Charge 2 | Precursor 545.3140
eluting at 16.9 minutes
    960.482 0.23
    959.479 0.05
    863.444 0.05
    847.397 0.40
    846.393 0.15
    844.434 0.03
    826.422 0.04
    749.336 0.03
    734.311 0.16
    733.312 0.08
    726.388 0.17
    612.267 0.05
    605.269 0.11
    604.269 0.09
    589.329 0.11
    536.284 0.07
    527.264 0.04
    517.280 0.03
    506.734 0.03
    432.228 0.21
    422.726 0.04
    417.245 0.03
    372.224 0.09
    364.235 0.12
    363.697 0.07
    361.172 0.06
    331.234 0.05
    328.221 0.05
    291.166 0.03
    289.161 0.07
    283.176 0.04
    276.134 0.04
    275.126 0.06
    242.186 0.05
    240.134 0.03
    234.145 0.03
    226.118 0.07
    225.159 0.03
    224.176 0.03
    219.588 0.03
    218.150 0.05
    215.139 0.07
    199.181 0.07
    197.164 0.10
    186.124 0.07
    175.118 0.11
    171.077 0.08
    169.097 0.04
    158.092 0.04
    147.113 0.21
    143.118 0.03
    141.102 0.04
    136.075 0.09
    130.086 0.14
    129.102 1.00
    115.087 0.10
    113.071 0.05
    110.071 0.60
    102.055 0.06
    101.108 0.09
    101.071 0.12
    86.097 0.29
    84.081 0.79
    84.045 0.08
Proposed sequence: LLHHAANSVK (0.99)
Modified residues: none
Molecular formula: C48H80N16O13
Calculated mass: 1088.6091 Da
Mass error: +4.0 ppm
Cleavages seen: 5 of 9
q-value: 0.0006
From protein: Succinate-semialdehyde dehydrogenase, mitochondrial (ALDH5A1, P51649)
Position in protein: 292-301
Order not shown by the fragments: A5-S8
Ion assignments:
y1: 147.113
y6: 589.329
y7: 726.388
y7++: 363.697
y8: 863.444
y8++: 432.228
b3: 364.235
b8: 844.434
b8++: 422.726
y1-H2O: 129.102
y1-NH3: 130.086
b8-H2O: 826.422
a2: 199.181
imm K-NH3: 84.081
imm L/I: 86.097
imm K: 101.108
imm H: 110.071

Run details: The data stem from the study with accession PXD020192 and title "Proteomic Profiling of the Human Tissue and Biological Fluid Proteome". The sample comes from Homo sapiens. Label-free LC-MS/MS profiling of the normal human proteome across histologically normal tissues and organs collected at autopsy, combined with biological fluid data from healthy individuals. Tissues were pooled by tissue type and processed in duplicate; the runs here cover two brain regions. Experimental condition: material: medulla oblongata; clinical group: normal. The protease here was trypsin. The fragmentation method was HCD, and the measurements were made on Q Exactive HF.